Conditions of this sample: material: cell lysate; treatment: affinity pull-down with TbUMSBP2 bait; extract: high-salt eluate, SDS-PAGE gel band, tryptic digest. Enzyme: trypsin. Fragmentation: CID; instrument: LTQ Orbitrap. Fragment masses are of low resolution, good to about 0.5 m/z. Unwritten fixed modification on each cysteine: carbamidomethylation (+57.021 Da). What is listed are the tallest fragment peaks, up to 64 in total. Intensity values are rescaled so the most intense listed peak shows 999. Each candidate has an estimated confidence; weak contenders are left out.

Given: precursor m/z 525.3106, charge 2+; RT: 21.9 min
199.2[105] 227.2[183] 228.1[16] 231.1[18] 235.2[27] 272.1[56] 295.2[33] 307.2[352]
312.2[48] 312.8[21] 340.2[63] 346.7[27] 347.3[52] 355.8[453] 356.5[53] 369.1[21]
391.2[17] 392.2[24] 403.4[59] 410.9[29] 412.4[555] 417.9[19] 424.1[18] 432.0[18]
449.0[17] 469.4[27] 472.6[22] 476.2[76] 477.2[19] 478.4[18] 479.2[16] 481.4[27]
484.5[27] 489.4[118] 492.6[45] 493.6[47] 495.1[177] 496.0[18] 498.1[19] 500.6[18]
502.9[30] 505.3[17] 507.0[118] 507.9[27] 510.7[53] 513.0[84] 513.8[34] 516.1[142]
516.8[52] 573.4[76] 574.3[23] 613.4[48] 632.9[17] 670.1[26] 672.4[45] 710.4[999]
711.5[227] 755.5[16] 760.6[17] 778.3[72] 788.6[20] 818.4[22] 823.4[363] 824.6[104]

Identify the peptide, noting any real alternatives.
IILPHETAR, 99%

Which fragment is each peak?
y(4) = 476.2, y(5) +H = 613.4, y(5) 2+ = 307.2, y(6) +P = 710.4, y(6) 2+ = 355.8, y(7) +L = 823.4, y(7) 2+ = 412.4, b(2) +II = 227.2, b(3) +L = 340.2, a(2) = 199.2, a(3) = 312.2, p-H2O 2+ = 516.1, y(4) isotope = 477.2, y(6) isotope = 711.5, y(7) isotope = 824.6